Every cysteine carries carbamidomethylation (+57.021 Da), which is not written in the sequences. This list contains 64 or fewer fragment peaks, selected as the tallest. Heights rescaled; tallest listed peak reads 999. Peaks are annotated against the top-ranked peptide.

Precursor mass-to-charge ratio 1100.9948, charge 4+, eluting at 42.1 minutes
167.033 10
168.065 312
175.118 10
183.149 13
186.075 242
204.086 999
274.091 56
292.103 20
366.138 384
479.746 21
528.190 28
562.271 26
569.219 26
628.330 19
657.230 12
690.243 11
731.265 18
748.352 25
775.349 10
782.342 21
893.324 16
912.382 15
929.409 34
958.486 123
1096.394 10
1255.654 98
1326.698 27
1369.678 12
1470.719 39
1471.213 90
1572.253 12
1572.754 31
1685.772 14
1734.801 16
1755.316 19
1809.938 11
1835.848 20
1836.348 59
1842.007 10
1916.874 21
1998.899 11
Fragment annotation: 175.118: y1, 562.271: y5, 748.352: y6, 958.486: y8, 479.746: y8^2, 1255.654: y11, 628.330: y11^2, 1326.698: y12, 782.342: b7, 929.409: b8, 912.382: b8-NH3, 168.065: HexNAc-2H2O oxonium, 186.075: HexNAc-H2O oxonium, 204.086: HexNAc oxonium, 366.138: HexHexNAc oxonium, 528.190: Hex2HexNAc oxonium, 1470.719: Y1^2, 1572.253: Y2^2, 1471.213: Y1^2 iso1, 1572.754: Y2^2 iso1
Suggested sequence: NPNNDQVFPNGTLAPSIPIWGGSWR, glycosylated (about 1664 Da of glycan, composition uncertain)
Chance of being right: 0.90
Observed mass: 4399.950 Da

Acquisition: The digest was prepared with trypsin. Peptides were fragmented with HCD.